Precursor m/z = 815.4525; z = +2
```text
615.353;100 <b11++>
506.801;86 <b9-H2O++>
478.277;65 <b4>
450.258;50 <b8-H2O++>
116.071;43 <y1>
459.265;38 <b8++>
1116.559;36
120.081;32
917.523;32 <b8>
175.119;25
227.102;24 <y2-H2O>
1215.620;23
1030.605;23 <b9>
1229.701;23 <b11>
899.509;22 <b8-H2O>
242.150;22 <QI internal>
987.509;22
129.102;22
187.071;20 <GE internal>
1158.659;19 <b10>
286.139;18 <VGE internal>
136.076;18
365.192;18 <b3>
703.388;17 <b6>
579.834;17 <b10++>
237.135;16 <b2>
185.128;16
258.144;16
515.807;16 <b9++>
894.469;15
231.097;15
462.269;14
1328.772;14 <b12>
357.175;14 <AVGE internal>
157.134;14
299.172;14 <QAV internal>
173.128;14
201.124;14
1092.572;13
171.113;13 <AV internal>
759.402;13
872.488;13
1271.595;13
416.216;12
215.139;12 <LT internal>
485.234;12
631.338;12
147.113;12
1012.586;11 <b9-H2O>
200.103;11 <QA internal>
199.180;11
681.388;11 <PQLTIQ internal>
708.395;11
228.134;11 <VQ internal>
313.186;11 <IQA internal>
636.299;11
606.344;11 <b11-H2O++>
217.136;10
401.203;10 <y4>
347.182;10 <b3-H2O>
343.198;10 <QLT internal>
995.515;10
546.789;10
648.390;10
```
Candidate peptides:
  HVQIPQLTIQAVGEP, almost certain
Elemental formula: C73H120N20O22 | Calculated mass: 1628.8886 Da | Precursor mass error: +1.1 ppm | Bond coverage: 10 of 14 | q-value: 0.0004 | From protein: Farnesol dehydrogenase-like (PSYICH_LOCUS8683, A0A9P0D275) | Residues: 238-252

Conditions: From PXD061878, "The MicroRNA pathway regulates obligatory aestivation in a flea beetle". Biological source: Psylliodes chrysocephalus. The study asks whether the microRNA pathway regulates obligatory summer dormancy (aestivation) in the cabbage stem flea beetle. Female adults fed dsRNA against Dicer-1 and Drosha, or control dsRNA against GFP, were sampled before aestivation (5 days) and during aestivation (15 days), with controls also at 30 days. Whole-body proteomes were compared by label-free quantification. Proteolysis: trypsin. The mass spectrometer used was Q Exactive, with HCD as the fragmentation method.